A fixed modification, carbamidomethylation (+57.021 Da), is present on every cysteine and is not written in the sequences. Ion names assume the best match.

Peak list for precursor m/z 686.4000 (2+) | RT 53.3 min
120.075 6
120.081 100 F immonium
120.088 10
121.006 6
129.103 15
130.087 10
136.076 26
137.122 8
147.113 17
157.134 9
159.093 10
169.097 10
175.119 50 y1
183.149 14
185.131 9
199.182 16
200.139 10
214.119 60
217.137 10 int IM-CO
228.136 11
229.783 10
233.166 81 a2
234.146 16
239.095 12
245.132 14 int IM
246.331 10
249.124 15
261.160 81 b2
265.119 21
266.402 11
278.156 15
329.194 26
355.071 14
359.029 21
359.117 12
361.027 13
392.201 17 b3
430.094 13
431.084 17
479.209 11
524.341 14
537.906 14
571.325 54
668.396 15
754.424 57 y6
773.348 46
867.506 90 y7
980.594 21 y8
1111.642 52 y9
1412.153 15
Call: FIMILTEHLVR (confidence 90%)
Mods: none
Elemental formula: C64H106N16O15S
Bonds covered: 5 of 10
From protein: Nuclear cap-binding protein subunit 1 (NCBP1, Q09161)
Position in protein: 717-727
Species: Homo sapiens
Observed mass: 1370.785 Da
Residues whose order the peaks leave open: F1-I2, T6-V10

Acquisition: The sample is from Homo sapiens. Proteins were digested with trypsin. MS/MS fragmentation: HCD.